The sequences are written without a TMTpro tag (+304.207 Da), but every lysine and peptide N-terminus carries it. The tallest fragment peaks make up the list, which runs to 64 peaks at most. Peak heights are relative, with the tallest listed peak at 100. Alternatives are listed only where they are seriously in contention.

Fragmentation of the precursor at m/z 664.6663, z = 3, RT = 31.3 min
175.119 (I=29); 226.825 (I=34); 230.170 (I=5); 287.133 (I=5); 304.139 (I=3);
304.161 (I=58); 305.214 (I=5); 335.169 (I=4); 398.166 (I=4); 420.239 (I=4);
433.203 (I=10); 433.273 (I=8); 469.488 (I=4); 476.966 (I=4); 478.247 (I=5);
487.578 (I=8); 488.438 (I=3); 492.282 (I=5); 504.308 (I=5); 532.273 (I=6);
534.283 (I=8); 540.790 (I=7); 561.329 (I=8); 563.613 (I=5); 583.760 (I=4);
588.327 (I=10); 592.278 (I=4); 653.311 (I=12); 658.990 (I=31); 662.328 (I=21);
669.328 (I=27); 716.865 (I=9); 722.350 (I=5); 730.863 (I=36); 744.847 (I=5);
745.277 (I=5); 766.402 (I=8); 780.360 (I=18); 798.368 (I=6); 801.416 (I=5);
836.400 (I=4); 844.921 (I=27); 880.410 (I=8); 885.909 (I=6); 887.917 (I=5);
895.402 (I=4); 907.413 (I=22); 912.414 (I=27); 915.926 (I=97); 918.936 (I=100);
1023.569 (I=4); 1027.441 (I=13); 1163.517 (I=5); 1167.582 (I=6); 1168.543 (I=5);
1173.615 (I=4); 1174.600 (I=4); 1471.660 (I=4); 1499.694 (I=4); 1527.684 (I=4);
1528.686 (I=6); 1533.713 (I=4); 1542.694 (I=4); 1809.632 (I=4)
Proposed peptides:
#1 QAGTFRDNEHVEER [secure, 99%]
Molecular formula: C77[13C]7H131N25[15N]2O29; Share of listed intensity explained: 47%; Bonds covered: 12 of 13; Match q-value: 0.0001; From protein: Large ribosomal subunit assembly factor BipA (typA, Q6MRF0); Taxon: Bdellovibrio bacteriovorus; Precursor neutral mass: 1990.977 Da
Assignments:
| m/z | ion |
|---|---|
| 175.119 | y1 |
| 287.133 | y2-NH3 |
| 304.161 | y2 |
| 305.214 | whole tag |
| 335.169 | y5++ |
| 433.203 | y3 |
| 433.273 | b1 |
| 504.308 | b2 |
| 532.273 | y4 |
| 540.790 | b7++ |
| 561.329 | b3 |
| 583.760 | y9-NH3++ |
| 592.278 | y9++ |
| 658.990 | precursor-NH3+++ |
| 662.328 | b9++ |
| 669.328 | y5 |
| 722.350 | b10-NH3++ |
| 730.863 | b10++ |
| 744.847 | y12++ |
| 780.360 | y13++ |
| 798.368 | y6 |
| 836.400 | b12-NH3++ |
| 844.921 | b12++ |
| 912.414 | y7 |
| 1027.441 | y8 |
| 1471.660 | y12-NH3 |
| 1542.694 | y13-NH3 |

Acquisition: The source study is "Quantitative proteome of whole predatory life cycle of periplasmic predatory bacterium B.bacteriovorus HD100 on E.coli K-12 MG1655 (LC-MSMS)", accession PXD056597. The sample was obtained from Bdellovibrio bacteriovorus HD100. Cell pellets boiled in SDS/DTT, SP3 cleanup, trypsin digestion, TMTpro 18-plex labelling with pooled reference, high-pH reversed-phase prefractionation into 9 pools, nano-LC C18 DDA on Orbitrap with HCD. Conditions of this sample: strain: HD100 and K-12 MG1655; material: cell pellet; genotype: wild type; medium: Ca/HEPES buffer. Digestion: trypsin. Data acquired on Orbitrap Fusion Lumos.